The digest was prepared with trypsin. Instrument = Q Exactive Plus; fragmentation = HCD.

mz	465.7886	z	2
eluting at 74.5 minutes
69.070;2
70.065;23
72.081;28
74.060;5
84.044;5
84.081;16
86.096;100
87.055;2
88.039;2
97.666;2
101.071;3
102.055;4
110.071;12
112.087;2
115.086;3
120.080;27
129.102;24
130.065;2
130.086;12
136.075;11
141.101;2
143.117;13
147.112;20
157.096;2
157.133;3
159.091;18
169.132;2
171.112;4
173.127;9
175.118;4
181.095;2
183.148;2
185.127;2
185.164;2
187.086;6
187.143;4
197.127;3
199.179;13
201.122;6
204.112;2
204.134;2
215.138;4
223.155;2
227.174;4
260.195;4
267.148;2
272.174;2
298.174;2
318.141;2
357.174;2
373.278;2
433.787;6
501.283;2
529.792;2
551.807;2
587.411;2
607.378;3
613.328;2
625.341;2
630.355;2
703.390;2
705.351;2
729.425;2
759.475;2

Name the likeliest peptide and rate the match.
M(+15.99)PVTILLK - 95%

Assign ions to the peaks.
70.065 [immonium P], 72.081 [immonium V], 74.060 [immonium T], 84.081 [immonium K-NH3], 86.096 [immonium L/I], 129.102 [y_1-H2O], 130.086 [y_1-NH3], 147.112 [y_1], 169.132 [internal PV-CO], 173.127 [internal VT-CO], 181.095 [b_2-CH4SO], 187.143 [internal TI-CO], 197.127 [internal PV], 199.179 [internal IL-CO], 201.122 [internal VT], 215.138 [internal TI], 227.174 [internal IL], 260.195 [y_2], 298.174 [internal PVT], 373.278 [y_3], 433.787 [parent-CH4SO²⁺], 587.411 [y_5], 607.378 [b_6-CH4SO]